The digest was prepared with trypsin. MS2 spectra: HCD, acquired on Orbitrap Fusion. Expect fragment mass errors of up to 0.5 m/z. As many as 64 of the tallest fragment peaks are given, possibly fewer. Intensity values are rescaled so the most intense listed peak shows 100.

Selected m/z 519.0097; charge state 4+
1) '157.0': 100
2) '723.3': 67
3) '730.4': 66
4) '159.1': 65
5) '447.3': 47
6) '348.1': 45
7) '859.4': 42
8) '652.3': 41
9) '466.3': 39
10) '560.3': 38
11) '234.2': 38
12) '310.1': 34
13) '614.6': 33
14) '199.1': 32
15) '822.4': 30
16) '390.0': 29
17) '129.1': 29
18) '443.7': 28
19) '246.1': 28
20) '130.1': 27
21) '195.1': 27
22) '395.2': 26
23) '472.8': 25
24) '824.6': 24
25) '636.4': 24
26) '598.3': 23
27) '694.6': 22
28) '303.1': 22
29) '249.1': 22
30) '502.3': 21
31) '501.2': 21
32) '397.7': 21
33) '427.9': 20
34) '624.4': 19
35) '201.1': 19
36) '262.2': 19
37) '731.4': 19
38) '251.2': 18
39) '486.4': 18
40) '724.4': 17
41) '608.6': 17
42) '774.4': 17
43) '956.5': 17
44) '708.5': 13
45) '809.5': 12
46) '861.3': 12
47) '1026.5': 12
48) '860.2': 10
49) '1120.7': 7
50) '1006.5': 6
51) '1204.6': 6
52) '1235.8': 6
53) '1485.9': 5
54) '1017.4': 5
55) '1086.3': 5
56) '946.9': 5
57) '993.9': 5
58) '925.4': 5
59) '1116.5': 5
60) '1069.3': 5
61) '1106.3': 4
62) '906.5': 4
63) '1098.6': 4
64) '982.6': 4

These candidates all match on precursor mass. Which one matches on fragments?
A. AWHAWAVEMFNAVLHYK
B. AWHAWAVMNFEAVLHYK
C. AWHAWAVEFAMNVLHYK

B; AWHAWAVMNFEAVLHYK. For the b and y ions, the match counts are 9 for A, 12 for B and 9 for C.

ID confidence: 99%
Assigned peaks: y1-H2O at 129.1, imm W at 159.1, y2 at 310.1, b3 at 395.2, y3 at 447.3, b4 at 466.3, y4 at 560.3, b5 at 652.3, b6 at 723.3, b6 13C at 724.4, y6 at 730.4, y6 13C at 731.4, b7 at 822.4, y7 at 859.4, y7 13C at 860.2, y8 at 1006.5, y9 at 1120.7